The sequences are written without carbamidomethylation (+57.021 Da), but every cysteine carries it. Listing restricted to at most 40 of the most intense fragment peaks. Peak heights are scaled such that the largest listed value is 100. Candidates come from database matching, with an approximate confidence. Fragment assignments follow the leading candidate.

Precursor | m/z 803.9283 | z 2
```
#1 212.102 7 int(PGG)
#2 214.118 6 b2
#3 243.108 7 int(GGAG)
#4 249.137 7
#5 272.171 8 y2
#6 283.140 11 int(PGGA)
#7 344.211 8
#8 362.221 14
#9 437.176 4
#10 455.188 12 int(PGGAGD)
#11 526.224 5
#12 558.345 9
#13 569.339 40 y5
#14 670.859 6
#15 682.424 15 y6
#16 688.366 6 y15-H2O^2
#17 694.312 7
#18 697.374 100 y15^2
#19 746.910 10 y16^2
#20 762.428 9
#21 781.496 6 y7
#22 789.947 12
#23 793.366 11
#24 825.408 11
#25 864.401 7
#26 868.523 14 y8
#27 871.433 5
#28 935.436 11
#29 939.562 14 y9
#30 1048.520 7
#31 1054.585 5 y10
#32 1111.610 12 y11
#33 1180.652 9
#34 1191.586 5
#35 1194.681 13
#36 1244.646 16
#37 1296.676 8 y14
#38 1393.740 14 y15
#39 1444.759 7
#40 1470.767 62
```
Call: [+43.0058]-AVPGGAGDASVLPSLPR
Posterior probability: 99%
Next best: none in contention
Mods: carbamylation on the N-terminus | Calculated mass: 1605.8475 Da | Mass error: -3.4 ppm | From protein: Regulator of microtubule dynamics protein 3 (RMDN3, Q96TC7) | Location: 68-84 | Precursor neutral mass: 1605.842 Da

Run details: The sample was prepared from Homo sapiens. The sample: strain: BT-474; material: cultured breast cancer cells; extract: full proteome, hydrophilic strong anion exchange fractionation; fraction: 4. Proteins were digested with trypsin. Fragmentation was done with HCD.